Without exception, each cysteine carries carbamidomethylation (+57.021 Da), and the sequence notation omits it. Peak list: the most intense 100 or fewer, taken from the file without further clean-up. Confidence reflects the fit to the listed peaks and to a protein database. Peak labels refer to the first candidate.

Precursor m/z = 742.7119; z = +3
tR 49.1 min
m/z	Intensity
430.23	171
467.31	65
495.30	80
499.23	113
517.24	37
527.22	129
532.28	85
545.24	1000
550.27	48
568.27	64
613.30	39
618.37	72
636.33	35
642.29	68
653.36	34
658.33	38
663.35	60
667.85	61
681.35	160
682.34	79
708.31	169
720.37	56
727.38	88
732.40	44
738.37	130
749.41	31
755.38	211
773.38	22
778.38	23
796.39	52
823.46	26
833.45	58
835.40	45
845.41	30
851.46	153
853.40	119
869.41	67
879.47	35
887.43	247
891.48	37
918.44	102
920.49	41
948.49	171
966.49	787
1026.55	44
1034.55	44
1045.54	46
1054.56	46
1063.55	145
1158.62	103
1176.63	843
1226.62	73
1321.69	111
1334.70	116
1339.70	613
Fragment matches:
* 495.30 = b6
* 545.24 = internal PGGAFD
* 658.33 = y6-H2O
* 663.35 = b8-H2O
* 681.35 = b8
* 720.37 = b9-H2O
* 738.37 = b9
* 833.45 = b10-H2O
* 851.46 = b10
* 869.41 = y9-H2O
* 887.43 = y9
* 948.49 = b11-H2O
* 966.49 = b11
* 1045.54 = b12-H2O
* 1063.55 = b12
* 1158.62 = b13-H2O
* 1176.63 = b13
* 1321.69 = b14-H2O
* 1339.70 = b14
Peptide matches:
* IGGGPLGEGLDPLYPGGAFDPLN 0.90
Mods: none
Chemical formula: C102H152N24O32
Backbone bonds with an ion: 8 of 22
Order taken from the database: I1-L6, G7-E8, P15-N23

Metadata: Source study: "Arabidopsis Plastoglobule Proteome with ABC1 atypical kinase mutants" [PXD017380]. Source organism: Arabidopsis thaliana. Recorded for this sample: strain: Col-0; time: 2.5 weeks growth; medium: soil, 16 hour photoperiod. The enzyme used for digestion was trypsin. Measurements were performed with Q Exactive as the instrument.